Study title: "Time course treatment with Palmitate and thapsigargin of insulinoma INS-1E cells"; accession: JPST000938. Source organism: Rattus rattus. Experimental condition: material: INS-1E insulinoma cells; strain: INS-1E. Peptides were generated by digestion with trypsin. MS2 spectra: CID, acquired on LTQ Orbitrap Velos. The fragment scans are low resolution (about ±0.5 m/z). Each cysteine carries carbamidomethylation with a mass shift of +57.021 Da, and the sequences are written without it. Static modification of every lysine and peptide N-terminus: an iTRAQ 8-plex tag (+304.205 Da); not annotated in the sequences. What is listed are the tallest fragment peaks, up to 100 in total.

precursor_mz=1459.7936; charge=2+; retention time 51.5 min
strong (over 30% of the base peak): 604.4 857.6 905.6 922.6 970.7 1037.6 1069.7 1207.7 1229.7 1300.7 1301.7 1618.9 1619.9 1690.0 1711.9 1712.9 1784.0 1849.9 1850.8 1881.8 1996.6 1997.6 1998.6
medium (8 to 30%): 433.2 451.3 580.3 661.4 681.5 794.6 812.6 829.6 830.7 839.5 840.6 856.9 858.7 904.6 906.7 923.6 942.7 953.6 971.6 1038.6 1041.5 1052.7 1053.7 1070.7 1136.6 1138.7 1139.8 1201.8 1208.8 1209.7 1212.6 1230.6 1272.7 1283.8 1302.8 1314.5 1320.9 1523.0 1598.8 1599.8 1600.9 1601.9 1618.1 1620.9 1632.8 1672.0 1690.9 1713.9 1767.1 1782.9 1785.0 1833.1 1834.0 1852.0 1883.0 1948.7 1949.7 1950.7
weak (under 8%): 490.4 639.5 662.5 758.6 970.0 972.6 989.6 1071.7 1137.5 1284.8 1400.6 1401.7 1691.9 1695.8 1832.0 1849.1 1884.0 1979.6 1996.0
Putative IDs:
#1 QGNGPVLVCAPSNIAVDQLTEK (confidence 0.99)
PTMs: only the fixed ones
Chemical formula: C112[13C]14H212N34[15N]2O40S
Share of listed intensity explained: 68%
Bond coverage: 19 of 21
Protein match: Regulator of nonsense transcripts 1 (Upf1, A0A0U1RS25)
Observed mass: 2917.573 Da
Residues the ladder does not order: P11-N13
Fragment ions: 433.2 = b_1, 451.3 = y_1, 490.4 = b_2, 580.3 = y_2, 604.4 = b_3, 661.4 = b_4, 662.5 = b_4 isotope, 681.5 = y_3, 758.6 = b_5, 794.6 = y_4, 839.5 = b_6-H2O, 840.6 = b_6-NH3, 857.6 = b_6, 858.7 = b_6 isotope, 904.6 = y_5-H2O, 922.6 = y_5, 923.6 = y_5 isotope, 953.6 = b_7-NH3, 970.7 = b_7, 971.6 = b_7 isotope, 1037.6 = y_6, 1038.6 = y_6 isotope, 1052.7 = b_8-NH3, 1053.7 = b_8-NH3 isotope, 1069.7 = b_8, 1070.7 = b_8 isotope, 1136.6 = y_7, 1137.5 = y_7 isotope, 1201.8 = a_9, 1207.7 = y_8, 1208.8 = y_8 isotope, 1212.6 = b_9-NH3, 1229.7 = b_9, 1230.6 = b_9 isotope, 1272.7 = a_10, 1283.8 = b_10-NH3, 1284.8 = b_10-NH3 isotope, 1300.7 = b_10, 1301.7 = b_10 isotope, 1320.9 = y_9, 1598.8 = b_13, 1599.8 = b_13 isotope, 1618.9 = y_12, 1619.9 = y_12 isotope, 1672.0 = y_13-H2O, 1690.0 = y_13, 1690.9 = y_13 isotope, 1711.9 = b_14, 1712.9 = b_14 isotope, 1782.9 = b_15, 1784.0 = b_15 isotope, 1832.0 = y_14-H2O, 1849.9 = y_14, 1850.8 = y_14 isotope